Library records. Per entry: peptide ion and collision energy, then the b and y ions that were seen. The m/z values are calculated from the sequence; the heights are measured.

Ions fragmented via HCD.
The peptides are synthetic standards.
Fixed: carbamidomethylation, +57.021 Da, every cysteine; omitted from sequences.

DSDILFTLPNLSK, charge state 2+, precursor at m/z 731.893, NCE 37
147.113 3 y1
203.066 11 b2
234.145 9 y2
318.093 87 b3
347.229 14 y3
431.177 21 b4
461.272 6 y4
544.261 3 b5
558.325 100 y5
671.409 15 y6
772.456 15 y7
919.525 23 y8
1032.609 12 y9
1145.693 1 y10

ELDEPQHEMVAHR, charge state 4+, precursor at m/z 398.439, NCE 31
156.593 3 y2(2+)
175.119 40 y1
192.111 8 y3(2+)
241.645 3 y4(2+)
312.178 40 y2
368.850 51 y9(3+)
383.215 100 y3
440.216 61 y7(2+)
482.283 51 y4
504.246 8 y8(2+)
552.772 96 y9(2+)
613.324 36 y5
742.366 45 y6
879.425 35 y7

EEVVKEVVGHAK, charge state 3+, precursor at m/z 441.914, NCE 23
147.113 7 y1
178.108 3 y3(2+)
206.619 9 y4(2+)
218.150 6 y2
256.153 26 y5(2+)
259.092 15 b2
305.687 10 y6(2+)
355.209 5 y3
358.161 4 b3
370.208 2 y7(2+)
407.221 3 b7(2+)
412.230 100 y4
434.256 76 y8(2+)
483.790 56 y9(2+)
511.299 82 y5
533.324 86 y10(2+)
585.324 2 b5
589.314 11 b11(2+)
597.846 11 y11(2+)
610.367 11 y6
714.367 3 b6
739.410 7 y7
813.435 4 b7

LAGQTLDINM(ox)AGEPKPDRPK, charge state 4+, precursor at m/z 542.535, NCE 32
147.113 3 y1
185.128 49 b2
242.150 9 b3
244.166 12 y2
306.677 8 y5(2+)
370.208 21 b4
370.724 3 y6(2+)
400.267 20 y3
414.548 5 y11(3+)
419.251 50 y7(2+)
452.563 11 y12(3+)
471.256 43 b5
512.283 58 y9(2+)
547.801 90 y10(2+)
584.340 9 b6
612.346 90 y5
621.319 58 y11(2+)
674.342 2 b19(3+)
678.340 100 y12(2+)
685.349 2 y19(3+)
699.367 50 b7
734.882 26 y13(2+)
740.441 3 y6
792.396 60 y14(2+)
812.451 6 b8
837.494 49 y7
848.938 9 y15(2+)
899.462 9 y16(2+)
926.494 5 b9
966.537 3 y8
1023.558 7 y9
1094.595 5 y10

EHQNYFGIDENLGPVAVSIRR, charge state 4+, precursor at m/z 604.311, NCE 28
175.119 3 y1
267.109 4 b2
299.859 1 y8(3+)
336.640 2 b5(2+)
351.224 1 y6(2+)
395.167 3 b3
410.175 1 b6(2+)
438.685 3 b7(2+)
449.285 10 y8(2+)
477.796 65 y9(2+)
495.227 1 b8(2+)
509.210 9 b4
513.626 1 y14(3+)
531.336 1 y4
534.338 24 y10(2+)
552.741 1 b9(2+)
591.359 37 y11(2+)
617.262 1 b10(2+)
655.881 37 y12(2+)
672.274 30 b5
674.284 3 b11(2+)
713.394 100 y13(2+)
730.826 1 b12(2+)
769.936 11 y14(2+)
798.447 49 y15(2+)
819.342 11 b6
871.981 5 y16(2+)
876.363 35 b7
989.448 8 b8
1104.474 3 b9

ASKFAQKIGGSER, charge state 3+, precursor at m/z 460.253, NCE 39
159.076 6 b2
175.119 27 y1
224.611 1 y4(2+)
253.142 1 b5(2+)
287.171 4 b3
304.162 4 y2
309.664 1 y6(2+)
373.711 6 y7(2+)
391.194 3 y3
434.240 9 b4
437.741 1 y8(2+)
448.215 11 y4
473.259 4 y9(2+)
505.237 100 y5
546.793 5 y10(2+)
610.841 1 y11(2+)
618.321 39 y6
633.336 2 b6
654.357 1 y12(2+)
746.416 13 y7
761.430 1 b7
874.474 4 y8
945.511 4 y9
1092.580 2 y10

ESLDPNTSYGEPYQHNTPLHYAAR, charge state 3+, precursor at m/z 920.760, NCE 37
175.119 30 y1
217.082 29 b2
246.156 11 y2
309.161 3 y5(2+)
317.193 30 y3
330.166 2 b3
414.230 3 y7(2+)
445.193 7 b4
480.257 39 y4
521.775 2 y9(2+)
590.305 17 y10(2+)
617.315 33 y5
654.334 5 y11(2+)
730.399 8 y6
735.865 7 y12(2+)
784.392 71 y13(2+)
827.452 100 y7
848.913 2 y14(2+)
877.424 16 y15(2+)
928.500 43 y8
958.956 15 y16(2+)
1002.472 9 y17(2+)
1042.543 64 y9
1052.995 6 y18(2+)
1110.017 5 y19(2+)
1141.011 2 b20(2+)
1158.543 11 y20(2+)
1179.602 62 y10
1307.660 16 y11
1470.724 8 y12
1567.776 36 y13
1696.819 3 y14
1753.840 7 y15

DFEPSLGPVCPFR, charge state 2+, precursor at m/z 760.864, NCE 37
175.119 19 y1
263.103 31 b2
388.200 8 y6(2+)
392.145 5 b3
416.710 3 y7(2+)
419.240 19 y3
473.252 2 y8(2+)
565.295 4 y10(2+)
579.271 21 y4
678.339 4 y5
689.314 1 b6
775.392 48 y6
832.413 100 y7
945.497 29 y8
1032.530 37 y9
1129.582 75 y10
1258.625 4 y11